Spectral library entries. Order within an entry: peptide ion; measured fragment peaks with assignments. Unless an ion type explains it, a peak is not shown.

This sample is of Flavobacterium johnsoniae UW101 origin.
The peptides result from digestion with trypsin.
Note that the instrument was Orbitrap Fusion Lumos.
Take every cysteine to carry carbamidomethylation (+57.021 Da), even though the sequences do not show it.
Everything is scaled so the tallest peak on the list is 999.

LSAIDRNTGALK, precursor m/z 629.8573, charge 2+
[999.519, 999] (b10)
[129.102, 842] (y1-H2O)
[147.112, 765] (y1)
[1112.601, 607] (b11)
[971.524, 422] (a10)
[1084.606, 408] (a11)
[260.196, 383] (y2)
[573.315, 345] (y11^2)
[130.086, 275] (y1-NH3)
[928.483, 217] (b9)
[620.851, 206] (precursor-H2O^2)
[874.473, 193] (y8)
[254.149, 174] (b3-H2O)
[183.112, 166] (b2-H2O)
[201.123, 148] (b2)
[173.128, 116] (a2)
P(correct): 99%

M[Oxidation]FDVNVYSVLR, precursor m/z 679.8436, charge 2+
[1064.574, 999] (y9)
[850.479, 946] (y7)
[949.547, 677] (y8)
[267.116, 672] (a2)
[637.367, 617] (y5)
[410.138, 565] (b3)
[295.111, 534] (b2)
[736.437, 342] (y6)
[346.140, 234] (b3-CH4SO)
[186.123, 219] (internal-VN-CO)
[175.119, 184] (y1)
[474.304, 160] (y4)
[1212.643, 152] (y10+i)
[120.080, 151] (imm(F))
[214.118, 145] (internal-VN)
[288.203, 123] (y2)
[1211.641, 117] (y10)
[387.270, 104] (y3)
[136.076, 98] (imm(Y))
[833.459, 80] (y7-NH3)
[231.113, 74] (b2-CH4SO)
[445.206, 65] (b4-CH4SO)
P(correct): 99%

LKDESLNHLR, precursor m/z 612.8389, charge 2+
[983.490, 999] (y8)
[556.297, 261] (y9^2)
[868.461, 238] (y7)
[739.419, 224] (y6)
[492.249, 179] (y8^2)
[652.388, 103] (y5)
[357.214, 96] (b3)
[175.119, 96] (y1)
[966.470, 92] (y8-NH3)
[539.306, 87] (y4)
[242.186, 76] (b2)
[288.203, 68] (y2)
P(correct): 99%

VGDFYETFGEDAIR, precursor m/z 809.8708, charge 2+
[908.443, 999] (y8)
[1037.485, 938] (y9)
[1200.548, 880] (y10)
[272.123, 677] (b3)
[807.397, 595] (y7)
[660.329, 565] (y6)
[359.239, 474] (y3)
[1019.475, 287] (y9-H2O)
[175.118, 285] (y1)
[391.197, 270] (a4)
[283.143, 216] (internal-FY-CO)
[320.123, 208] (internal-GDF)
[136.075, 192] (imm(Y))
[235.107, 190] (internal-DF-CO)
[1347.617, 158] (y11)
[474.266, 157] (y4)
[311.138, 104] (internal-FY)
[157.096, 104] (b2)
[1520.665, 88] (y13+i)
[293.112, 85] (internal-YE)
[1519.662, 79] (y13)
[603.307, 70] (y5)
[263.102, 68] (internal-DF)
[1182.534, 66] (y10-H2O)
[394.159, 56] (internal-YET)
[373.135, 54] (internal-GEDA)
[890.435, 52] (y8-H2O)
[419.192, 48] (b4)
[440.181, 46] (internal-FYE)
[342.212, 43] (y3-NH3)
[271.175, 41] (y2-NH3)
P(correct): 99%

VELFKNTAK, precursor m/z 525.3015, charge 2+
[229.118, 999] (b2)
[821.485, 895] (y7)
[201.123, 762] (a2)
[708.402, 689] (y6)
[561.334, 396] (y5)
[411.247, 359] (y7^2)
[129.102, 301] (y1-H2O)
[433.240, 250] (y4)
[466.763, 247] (y8-H2O^2)
[950.527, 244] (y8)
[147.112, 223] (y1)
[475.768, 188] (y8^2)
[342.202, 129] (b3)
[130.086, 102] (y1-NH3)
[120.080, 97] (imm(F))
[415.229, 83] (y4-H2O)
[215.139, 76] (internal-EL-CO)
[354.705, 73] (y6^2)
[319.197, 68] (y3)
[803.475, 65] (y7-H2O)
[218.150, 61] (y2)
[276.170, 59] (internal-FK)
[690.392, 57] (y6-H2O)
[932.517, 55] (y8-H2O)
[543.324, 51] (y5-H2O)
[804.466, 51] (y7-NH3)
[102.054, 50] (imm(E))
[243.133, 44] (internal-EL)
[216.097, 38] (internal-NT)
P(correct): 99%